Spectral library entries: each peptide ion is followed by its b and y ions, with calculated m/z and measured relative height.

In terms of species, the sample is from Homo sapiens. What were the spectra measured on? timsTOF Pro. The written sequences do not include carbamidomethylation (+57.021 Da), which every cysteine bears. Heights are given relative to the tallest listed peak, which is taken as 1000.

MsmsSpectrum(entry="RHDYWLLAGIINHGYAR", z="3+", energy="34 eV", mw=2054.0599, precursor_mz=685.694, mz=[871.421, 717.343, 302.154, 415.717, 758.337, 466.241, 572.258, 536.288, 556.785, 492.756, 528.275, 436.214, 592.830, 379.672, 984.505, 1225.648, 1055.542, 409.194, 830.427, 603.300, 940.981, 1071.569, 943.511, 1112.564, 1000.532, 1184.653, 1297.738, 500.770], RelativeIntensity=[1000, 860, 740, 700, 685, 655, 595, 545, 545, 525, 480, 465, 430, 425, 395, 395, 355, 340, 340, 320, 315, 250, 245, 230, 185, 145, 120, 105], assignment=["b(6)", "y(6)", "y(5)^2", "y(7)^2", "b(5)", "y(4)", "b(4)", "y(10)^2", "b(9)^2", "b(7)^2", "b(8)^2", "b(6)^2", "y(11)^2", "b(5)^2", "b(7)", "b(10)", "b(8)", "b(3)", "y(7)", "y(5)", "b(16)^2", "y(10)", "y(8)", "b(9)", "y(9)", "y(11)", "y(12)", "y(9)^2"])

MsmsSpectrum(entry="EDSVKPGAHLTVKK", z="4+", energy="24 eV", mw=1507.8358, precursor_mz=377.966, mz=[588.408, 427.266, 475.793, 332.109, 374.276, 475.324, 725.467, 853.525], RelativeIntensity=[1000, 934, 817, 518, 474, 431, 394, 292], assignment=["y(5)", "y(8)^2", "y(9)^2", "b(3)", "y(3)", "y(4)", "y(6)", "y(8)"])

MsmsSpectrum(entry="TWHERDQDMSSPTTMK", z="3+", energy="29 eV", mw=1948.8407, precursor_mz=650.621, mz=[763.335, 477.215, 831.864, 687.281, 836.855, 563.249, 278.153, 534.728, 600.249, 882.406, 751.365, 825.364, 480.249, 577.301, 997.433, 425.193, 413.186, 1068.449, 664.333], RelativeIntensity=[1000, 659, 543, 496, 440, 413, 369, 365, 333, 322, 290, 262, 230, 198, 194, 182, 179, 135, 95], assignment=["y(13)^2", "b(7)^2", "y(14)^2", "b(11)^2", "b(14)^2", "y(10)^2", "y(2)", "b(8)^2", "b(9)^2", "y(8)", "y(7)", "b(6)", "y(4)", "y(5)", "y(9)", "b(3)", "b(6)^2", "b(8)", "y(6)"])

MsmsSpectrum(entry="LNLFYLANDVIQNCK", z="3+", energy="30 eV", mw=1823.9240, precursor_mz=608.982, mz=[307.143, 549.245, 421.186, 990.467, 341.218, 761.397, 1061.504, 662.329, 488.287], RelativeIntensity=[1000, 662, 647, 503, 496, 489, 360, 345, 288], assignment=["y(2)", "y(4)", "y(3)", "y(8)", "b(3)", "y(6)", "y(9)", "y(5)", "b(4)"])